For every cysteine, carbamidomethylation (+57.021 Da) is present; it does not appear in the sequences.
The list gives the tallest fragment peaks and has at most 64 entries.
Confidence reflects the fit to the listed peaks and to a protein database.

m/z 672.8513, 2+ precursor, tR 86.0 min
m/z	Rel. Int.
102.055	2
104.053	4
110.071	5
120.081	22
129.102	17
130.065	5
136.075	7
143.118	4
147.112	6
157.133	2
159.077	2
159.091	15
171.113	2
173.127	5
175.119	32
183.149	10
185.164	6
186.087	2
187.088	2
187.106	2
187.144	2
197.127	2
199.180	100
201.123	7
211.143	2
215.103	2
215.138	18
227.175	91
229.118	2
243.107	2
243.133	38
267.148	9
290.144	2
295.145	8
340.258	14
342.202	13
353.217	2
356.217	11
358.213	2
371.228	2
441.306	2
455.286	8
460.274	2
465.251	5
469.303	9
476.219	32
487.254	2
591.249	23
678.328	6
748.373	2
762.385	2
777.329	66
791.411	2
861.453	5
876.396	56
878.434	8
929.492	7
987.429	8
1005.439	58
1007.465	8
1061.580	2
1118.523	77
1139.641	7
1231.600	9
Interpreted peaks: 175.119 y(1), 290.144 y(2), 476.219 y(3), 591.249 y(4), 777.329 y(5), 876.396 y(6), 1005.439 y(7), 1118.523 y(8), 1231.600 y(9), 227.175 b(2), 340.258 b(3), 469.303 b(4), 987.429 y(7)-H2O, 199.180 a(2), 441.306 a(4), 201.123 int. EV-CO, 215.138 int. LE-CO, 229.118 int. EV, 243.133 int. LE, 342.202 int. LEV, 356.217 int. LLE, 455.286 int. LLEV, 102.055 immonium E, 159.091 immonium W
Candidate sequences:
  LLLEVWDWDR (firm, 99%)
Modifications: none; Formula: C64H93N15O17; Mass error: +0.5 ppm; Intensity explained: 78%; Backbone bonds with an ion: 9 of 9; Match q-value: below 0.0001; Protein match: Protein kinase C (100116629, A0A7M7LQG2); Location: 246-255; Species: Nasonia vitripennis; Order not fixed by the main ion series: none

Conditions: Sample from Nasonia vitripennis. Digestion protease: trypsin. The mass spectrometer used for acquisition was Q Exactive HF.